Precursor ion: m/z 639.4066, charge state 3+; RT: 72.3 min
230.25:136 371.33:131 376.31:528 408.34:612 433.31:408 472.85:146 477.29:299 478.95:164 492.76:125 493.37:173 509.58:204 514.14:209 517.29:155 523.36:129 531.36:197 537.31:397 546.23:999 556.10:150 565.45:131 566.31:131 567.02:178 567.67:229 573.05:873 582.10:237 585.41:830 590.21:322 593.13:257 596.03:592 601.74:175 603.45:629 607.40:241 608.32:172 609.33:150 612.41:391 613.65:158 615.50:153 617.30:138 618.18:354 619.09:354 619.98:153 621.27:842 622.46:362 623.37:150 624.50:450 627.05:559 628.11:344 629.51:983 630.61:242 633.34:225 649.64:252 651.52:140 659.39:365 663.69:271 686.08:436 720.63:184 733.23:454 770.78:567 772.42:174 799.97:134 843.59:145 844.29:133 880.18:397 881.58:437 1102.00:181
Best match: [+229.1629]-K[+229.1629]LDEEALLK[+42.0106]K[+229.1629]
Estimated confidence: 0.99
Modified residues: a TMT 6/10/11-plex tag on the N-terminus, a TMT 6/10/11-plex tag on K1, acetylation on K9 and a TMT 6/10/11-plex tag on K10
Calculated mass: 1915.1962 Da
Explained intensity: 30%
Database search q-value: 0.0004
Precursor neutral mass: 1915.198 Da
Annotation: 376.31 (y1+); 408.34 (b3++); 472.85 (b4++); 537.31 (b5++); 546.23 (y2+); 573.05 (b6++); 629.51 (b7++); 659.39 (y3+); 686.08 (b8++); 770.78 (b9++); 772.42 (y4+); 843.59 (y5+)

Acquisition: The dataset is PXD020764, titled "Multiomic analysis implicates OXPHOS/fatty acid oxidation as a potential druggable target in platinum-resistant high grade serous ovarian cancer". The sample was sourced from Homo sapiens. Recorded for this sample: material: cells; health: high grade serous ovarian cancer; extract: acetyl-lysine peptide enrichment (acetylome); multiplexed conditions: cell line pairs (platinum-sensitive and resistant), carboplatin 8 h, 24 h or vehicle, plus bridge channel. Proteolysis: trypsin. Instrument: Orbitrap Fusion, CID. Expect fragment mass errors of up to 0.5 m/z.